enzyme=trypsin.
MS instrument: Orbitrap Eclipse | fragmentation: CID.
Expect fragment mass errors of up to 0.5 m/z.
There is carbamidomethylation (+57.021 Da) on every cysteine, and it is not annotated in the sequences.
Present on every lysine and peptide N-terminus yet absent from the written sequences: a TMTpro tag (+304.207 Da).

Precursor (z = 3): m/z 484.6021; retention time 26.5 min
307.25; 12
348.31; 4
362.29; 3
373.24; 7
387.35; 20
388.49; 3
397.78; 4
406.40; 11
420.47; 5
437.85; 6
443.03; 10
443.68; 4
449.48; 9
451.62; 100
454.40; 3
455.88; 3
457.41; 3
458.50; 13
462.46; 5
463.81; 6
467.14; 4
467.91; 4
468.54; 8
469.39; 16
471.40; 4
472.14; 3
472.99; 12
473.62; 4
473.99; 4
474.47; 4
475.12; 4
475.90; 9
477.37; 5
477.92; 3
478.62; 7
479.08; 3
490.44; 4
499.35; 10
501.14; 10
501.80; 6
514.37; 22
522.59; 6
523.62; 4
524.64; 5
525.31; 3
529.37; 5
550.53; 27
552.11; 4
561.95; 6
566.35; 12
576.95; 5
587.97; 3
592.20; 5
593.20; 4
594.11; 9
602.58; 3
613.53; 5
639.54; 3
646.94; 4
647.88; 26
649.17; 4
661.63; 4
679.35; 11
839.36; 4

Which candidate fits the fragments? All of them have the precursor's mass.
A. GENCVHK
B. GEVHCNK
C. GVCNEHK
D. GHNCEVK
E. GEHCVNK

Best fit: D
Matching the b and y ions to the spectrum gives 4 for A, 3 for B, 4 for C, 12 for D and 3 for E.

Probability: 98%
Peaks accounted for: 307.25 -> b3^2; 362.29 -> b1; 387.35 -> b4^2; 443.03 -> b5-18^2; 451.62 -> y1 or b5^2; 471.40 -> a2; 499.35 -> b2; 501.14 -> b6^2; 550.53 -> y2; 613.53 -> b3; 679.35 -> y3